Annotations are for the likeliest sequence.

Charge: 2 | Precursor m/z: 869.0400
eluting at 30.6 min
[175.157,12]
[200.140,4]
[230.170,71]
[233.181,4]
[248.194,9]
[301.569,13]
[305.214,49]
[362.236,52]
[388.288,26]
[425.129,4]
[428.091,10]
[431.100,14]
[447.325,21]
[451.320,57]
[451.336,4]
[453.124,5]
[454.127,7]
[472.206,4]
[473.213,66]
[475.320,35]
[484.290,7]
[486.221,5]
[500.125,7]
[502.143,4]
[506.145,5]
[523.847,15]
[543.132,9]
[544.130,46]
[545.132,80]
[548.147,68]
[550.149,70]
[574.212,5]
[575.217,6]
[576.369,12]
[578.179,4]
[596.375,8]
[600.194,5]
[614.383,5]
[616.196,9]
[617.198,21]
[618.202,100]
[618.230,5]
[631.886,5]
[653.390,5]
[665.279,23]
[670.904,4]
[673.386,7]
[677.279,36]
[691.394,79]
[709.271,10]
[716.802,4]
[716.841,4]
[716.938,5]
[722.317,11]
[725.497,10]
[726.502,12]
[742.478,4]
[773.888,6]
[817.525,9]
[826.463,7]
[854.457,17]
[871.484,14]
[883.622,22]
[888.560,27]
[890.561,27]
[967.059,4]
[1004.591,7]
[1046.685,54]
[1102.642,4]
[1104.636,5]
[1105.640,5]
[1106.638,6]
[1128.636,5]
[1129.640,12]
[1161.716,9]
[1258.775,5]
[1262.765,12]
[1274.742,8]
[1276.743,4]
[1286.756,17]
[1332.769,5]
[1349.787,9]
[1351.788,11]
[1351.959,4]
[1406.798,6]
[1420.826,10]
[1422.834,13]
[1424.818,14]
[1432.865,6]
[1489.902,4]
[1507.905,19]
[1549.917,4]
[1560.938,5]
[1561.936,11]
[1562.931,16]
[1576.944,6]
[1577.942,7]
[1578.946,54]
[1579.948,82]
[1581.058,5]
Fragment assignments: y1 +K[TMTpro] at 451.320, y2 +K[TMTpro] at 883.622, y3 +Y at 1046.685, y4 +D at 1161.716, y5 +T at 1262.765, y5^2+ at 631.886, b1 +[TMTpro]-G at 362.236, b2 +I at 475.320, b3 +T at 576.369, b4 +D at 691.394, b5 +Y at 854.457, b6 +K[TMTpro] at 1286.756, b4-H2O at 673.386, a2 at 447.325, a5 at 826.463, intact tag at 305.214
Peptide call: [TMTpro]-GITDYK[TMTpro]K[TMTpro]
ID confidence: 99%
Alternative assignments: none
Monoisotopic mass: 1736.0654 Da
Intensity explained: 26%
Bonds covered: 6 of 6
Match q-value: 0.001
From protein: Voltage-dependent calcium channel subunit alpha-2/delta-1 (Cacna2d1, P54290)
Position in protein: 328-334
Species: Rattus norvegicus

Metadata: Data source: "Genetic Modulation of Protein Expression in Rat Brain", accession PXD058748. Origin (species): Rattus norvegicus. The protease used was trypsin. Instrument: Orbitrap Fusion; fragmentation: HCD.